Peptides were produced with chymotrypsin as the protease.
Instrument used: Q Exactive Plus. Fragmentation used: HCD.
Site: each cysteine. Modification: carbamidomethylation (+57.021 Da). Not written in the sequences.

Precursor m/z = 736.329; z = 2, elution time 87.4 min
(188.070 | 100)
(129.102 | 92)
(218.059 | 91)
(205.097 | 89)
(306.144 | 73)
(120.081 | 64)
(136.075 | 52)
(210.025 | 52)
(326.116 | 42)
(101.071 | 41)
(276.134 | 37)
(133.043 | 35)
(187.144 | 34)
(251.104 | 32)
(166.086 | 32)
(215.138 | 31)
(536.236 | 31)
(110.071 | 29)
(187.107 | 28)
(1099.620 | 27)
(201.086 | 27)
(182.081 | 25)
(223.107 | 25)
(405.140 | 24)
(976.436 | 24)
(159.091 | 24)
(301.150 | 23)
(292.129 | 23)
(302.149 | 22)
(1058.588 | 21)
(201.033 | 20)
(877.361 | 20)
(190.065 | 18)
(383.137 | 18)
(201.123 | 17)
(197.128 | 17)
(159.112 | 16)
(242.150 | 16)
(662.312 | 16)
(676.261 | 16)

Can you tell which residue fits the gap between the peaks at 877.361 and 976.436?
The interval measures 99.075 and matches valine (V), residue mass 99.068.

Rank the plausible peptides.
GDKFAENDVIGCF
Confidence in the match: 0.99

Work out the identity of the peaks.
166.086 y1 | 326.116 y2 | 383.137 y3 | 301.150 b3 | 877.361 b8 | 976.436 b9 | 120.081 immonium F | 133.043 immonium C(cam)

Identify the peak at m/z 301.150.
m/z 301.150: b3, the first 3 residues (GDK), charge 1+.

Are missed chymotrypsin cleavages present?
1 altogether: after F4.

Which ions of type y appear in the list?
y1, y2 and y3.